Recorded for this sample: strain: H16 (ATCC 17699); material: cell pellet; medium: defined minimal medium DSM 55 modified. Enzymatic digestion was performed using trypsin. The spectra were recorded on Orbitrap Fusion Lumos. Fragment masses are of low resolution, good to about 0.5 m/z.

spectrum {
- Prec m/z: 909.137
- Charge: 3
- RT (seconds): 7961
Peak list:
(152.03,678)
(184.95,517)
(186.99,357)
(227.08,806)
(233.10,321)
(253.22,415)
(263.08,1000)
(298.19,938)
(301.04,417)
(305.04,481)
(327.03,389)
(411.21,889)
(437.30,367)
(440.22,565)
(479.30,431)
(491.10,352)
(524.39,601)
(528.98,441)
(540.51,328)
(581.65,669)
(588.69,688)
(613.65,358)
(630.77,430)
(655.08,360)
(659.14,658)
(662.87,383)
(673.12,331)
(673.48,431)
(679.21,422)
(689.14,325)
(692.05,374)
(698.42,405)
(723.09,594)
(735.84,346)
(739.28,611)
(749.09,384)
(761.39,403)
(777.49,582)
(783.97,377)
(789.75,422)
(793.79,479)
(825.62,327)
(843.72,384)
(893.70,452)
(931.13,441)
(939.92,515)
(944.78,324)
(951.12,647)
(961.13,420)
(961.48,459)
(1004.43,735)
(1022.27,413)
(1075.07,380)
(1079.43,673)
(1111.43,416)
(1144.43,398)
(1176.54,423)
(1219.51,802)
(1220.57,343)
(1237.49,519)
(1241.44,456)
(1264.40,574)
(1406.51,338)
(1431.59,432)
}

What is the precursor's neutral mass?
2724.389 Da, calculated as (m/z − 1.00728) × 3.

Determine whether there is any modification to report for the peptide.
Yes, it has oxidation on M15.

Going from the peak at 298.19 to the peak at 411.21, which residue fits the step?
With a residue mass of 113.08, leucine or isoleucine (L/I) matches the gap of 113.02.

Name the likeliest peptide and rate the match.
1. IALLLPRGEQQPDAM[+15.9949]AASQLQNTFP (confidence 0.99)

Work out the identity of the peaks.
  263.08 y2+
  298.19 b3+
  411.21 b4+
  524.39 b5+
  777.49 b7+
  659.14 b12++
  825.62 b15++
  939.92 b18++
  1004.43 b19++

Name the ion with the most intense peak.
The peak at m/z 263.08 is assigned to y2+, which represents the last 2 residues (FP), charge 1+.

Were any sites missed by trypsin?
1 missed: after R7.

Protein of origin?
Sensor protein (narX, Q7WX77), residues 638 to 662.